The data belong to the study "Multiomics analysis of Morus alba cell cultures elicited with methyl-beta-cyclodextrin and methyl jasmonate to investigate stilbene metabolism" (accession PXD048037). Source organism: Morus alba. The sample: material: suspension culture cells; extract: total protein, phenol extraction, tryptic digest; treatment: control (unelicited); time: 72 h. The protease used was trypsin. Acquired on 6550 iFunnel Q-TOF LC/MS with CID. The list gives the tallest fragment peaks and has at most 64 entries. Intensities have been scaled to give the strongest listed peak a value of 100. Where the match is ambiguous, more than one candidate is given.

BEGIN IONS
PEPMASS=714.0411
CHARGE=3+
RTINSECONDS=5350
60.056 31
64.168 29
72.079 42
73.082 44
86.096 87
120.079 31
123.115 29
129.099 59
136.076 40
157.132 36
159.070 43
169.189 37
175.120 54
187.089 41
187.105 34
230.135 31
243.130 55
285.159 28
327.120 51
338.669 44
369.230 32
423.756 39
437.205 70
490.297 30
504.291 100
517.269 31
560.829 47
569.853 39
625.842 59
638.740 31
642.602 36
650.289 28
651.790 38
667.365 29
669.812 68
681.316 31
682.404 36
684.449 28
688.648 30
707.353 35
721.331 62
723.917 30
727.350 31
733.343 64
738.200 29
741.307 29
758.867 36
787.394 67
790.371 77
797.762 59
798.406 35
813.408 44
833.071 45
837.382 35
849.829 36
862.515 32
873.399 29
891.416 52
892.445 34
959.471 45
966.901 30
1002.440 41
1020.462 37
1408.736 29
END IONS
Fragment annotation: 175.12: y1+ +R, 437.21: y3+ +MM, 338.67: y6++ +PAA, 733.34: y7+ +G, 790.37: y8+ +G, 891.42: y9+ +T, 1020.46: y10+ +E, 504.29: b9++, 560.83: b10++ +I, 873.40: y9-H2O+, 1002.44: y10-H2O+, 667.37: b12-NH3++, 86.10: imm L/I
Top candidate: PSLKPILEEIETGGPAAMMR, 90%
Modified residues: none; Calculated monoisotopic mass: 2139.1068 Da; Explained intensity: 27%; Bonds covered: 8 of 19; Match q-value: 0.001; Precursor neutral mass: 2139.101 Da; Termini: one end was not made by the enzyme